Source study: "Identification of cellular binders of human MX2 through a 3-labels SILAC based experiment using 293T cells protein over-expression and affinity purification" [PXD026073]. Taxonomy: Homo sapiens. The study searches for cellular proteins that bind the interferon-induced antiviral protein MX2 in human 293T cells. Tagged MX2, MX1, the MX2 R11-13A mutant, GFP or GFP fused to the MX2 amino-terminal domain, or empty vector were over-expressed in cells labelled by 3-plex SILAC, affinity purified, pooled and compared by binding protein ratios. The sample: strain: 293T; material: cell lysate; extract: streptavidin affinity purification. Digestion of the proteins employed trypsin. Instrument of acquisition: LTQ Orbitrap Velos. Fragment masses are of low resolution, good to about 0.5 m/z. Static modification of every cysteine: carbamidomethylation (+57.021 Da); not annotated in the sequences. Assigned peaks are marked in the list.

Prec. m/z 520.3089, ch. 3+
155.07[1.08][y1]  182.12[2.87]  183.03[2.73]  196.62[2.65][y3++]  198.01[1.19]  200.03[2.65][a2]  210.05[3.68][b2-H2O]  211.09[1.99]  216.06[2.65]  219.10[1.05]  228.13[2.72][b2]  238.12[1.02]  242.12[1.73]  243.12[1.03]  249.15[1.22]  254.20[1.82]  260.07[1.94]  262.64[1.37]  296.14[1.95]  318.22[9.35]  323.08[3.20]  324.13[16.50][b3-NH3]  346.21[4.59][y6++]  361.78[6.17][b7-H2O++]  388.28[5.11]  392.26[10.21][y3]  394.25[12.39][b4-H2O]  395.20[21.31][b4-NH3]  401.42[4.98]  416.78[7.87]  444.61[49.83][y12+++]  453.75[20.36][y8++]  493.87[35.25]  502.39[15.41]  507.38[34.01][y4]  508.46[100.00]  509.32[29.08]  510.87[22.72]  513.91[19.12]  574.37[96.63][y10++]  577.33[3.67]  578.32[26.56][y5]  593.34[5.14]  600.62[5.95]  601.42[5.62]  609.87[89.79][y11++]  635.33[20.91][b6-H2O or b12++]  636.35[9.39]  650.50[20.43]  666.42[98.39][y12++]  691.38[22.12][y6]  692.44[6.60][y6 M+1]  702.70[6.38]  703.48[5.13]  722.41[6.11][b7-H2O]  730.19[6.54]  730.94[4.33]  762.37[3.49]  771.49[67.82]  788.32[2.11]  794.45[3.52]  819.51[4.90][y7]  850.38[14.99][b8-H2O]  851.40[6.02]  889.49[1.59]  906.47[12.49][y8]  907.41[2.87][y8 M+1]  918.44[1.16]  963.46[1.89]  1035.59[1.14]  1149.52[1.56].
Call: QVLALQSQLADTK[Label:13C(6)15N(2)]K[Label:13C(6)15N(2)] (near certain, 99%)
Modifications: a heavy SILAC label on K13 and a heavy SILAC label on K14
Formula: C55[13C]12H119N15[15N]4O22
Precursor mass error: -0.8 ppm
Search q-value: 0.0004
Protein match: Myosin-10 (MYH10, P35580)
Protein positions: 1365-1378
Protein's organism: Homo sapiens
Residues the ladder does not order: Q1-V2, L5-Q6, T12-K13